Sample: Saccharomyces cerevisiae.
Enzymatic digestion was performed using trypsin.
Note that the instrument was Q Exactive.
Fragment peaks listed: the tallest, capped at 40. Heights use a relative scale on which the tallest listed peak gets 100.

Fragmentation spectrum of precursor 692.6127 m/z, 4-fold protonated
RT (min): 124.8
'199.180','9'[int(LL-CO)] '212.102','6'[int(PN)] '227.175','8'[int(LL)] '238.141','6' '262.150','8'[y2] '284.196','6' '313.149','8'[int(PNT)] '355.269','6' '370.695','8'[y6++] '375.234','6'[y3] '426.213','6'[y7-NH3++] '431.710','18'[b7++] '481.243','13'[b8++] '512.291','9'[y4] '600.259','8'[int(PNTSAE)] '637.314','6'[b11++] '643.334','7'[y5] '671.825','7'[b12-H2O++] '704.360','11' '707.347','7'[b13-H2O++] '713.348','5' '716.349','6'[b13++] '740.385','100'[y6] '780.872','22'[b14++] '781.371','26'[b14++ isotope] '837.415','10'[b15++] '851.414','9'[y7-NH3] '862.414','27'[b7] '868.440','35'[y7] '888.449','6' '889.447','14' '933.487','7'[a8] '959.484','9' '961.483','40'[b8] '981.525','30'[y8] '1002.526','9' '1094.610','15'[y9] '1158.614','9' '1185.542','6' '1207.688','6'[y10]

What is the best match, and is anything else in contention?
HNRPEVEVPNTSAELLLQPMHISR - near certain, 99%

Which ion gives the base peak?
Identity of m/z 740.385: y6 - the last 6 residues (PMHISR), charge 1+.

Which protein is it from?
Actin-related protein 2/3 complex subunit 4 (ARC19, P33204), residues 33 to 56.

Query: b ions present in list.
b7, b8, b11, b13, b14 and b15.

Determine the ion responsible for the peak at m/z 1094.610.
What appears at m/z 1094.610 is y9, namely the last 9 residues (LLQPMHISR), charge 1+.